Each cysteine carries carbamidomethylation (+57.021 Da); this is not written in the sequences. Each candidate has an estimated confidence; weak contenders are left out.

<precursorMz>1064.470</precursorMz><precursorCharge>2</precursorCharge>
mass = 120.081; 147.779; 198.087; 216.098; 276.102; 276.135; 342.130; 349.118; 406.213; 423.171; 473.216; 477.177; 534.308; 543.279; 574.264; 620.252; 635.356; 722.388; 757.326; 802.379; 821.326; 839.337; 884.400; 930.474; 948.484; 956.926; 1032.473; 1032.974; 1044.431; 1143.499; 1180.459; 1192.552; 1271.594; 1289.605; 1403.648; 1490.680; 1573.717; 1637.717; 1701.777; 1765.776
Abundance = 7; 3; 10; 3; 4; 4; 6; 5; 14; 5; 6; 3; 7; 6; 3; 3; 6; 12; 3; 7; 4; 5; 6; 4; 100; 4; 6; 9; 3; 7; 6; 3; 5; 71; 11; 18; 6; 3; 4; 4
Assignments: 120.081: imm. F | 198.087: b3-H2O+ | 216.098: b3+ | 276.102: internal-GAM(ox) | 276.135: internal-AFG | 342.130: internal-PED | 349.118: internal-M(ox)SN | 406.213: y3+ | 423.171: internal-FGAM(ox) | 473.216: b6-H2O+ | 534.308: y4+ | 543.279: internal-PESTK | 574.264: b7-CH4SO+ | 620.252: b7-H2O+ | 635.356: y5+ | 722.388: y6+ | 821.326: b9-H2O+ | 839.337: b9+ | 930.474: y8-H2O+ | 948.484: y8+ | 956.926: y17++ | 1032.473: precursor-CH4SO++ | 1032.974: precursor-CH4SO++ M+1 | 1180.459: b12+ | 1192.552: y10+ | 1271.594: y11-H2O+ | 1289.605: y11+ | 1403.648: y12+ | 1490.680: y13+ | 1573.717: y14-CH4SO+ | 1637.717: y14+ | 1701.777: y16-CH4SO+ | 1765.776: y16+
Best match: GSAFGAM(ox)SNPEDPESTKCVK
Reliability: 99%
Calculated mass: 2126.9249 Da
Explained intensity: 92%
Bond coverage: 12 of 19
Precursor neutral mass: 2126.925 Da
Stretches of unproven order: G1-A3, G5-A6, E11-D12, P13-E14, C18-K20

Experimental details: Organism: Borreliella burgdorferi. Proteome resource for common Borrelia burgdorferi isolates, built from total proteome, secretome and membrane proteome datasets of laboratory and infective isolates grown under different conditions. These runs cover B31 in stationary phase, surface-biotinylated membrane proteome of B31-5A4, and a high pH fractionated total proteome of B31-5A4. Experimental condition: run type: fraction series; strain: B31-5A4; extract: total proteome, high pH reversed-phase fractionation; fraction: fraction 10.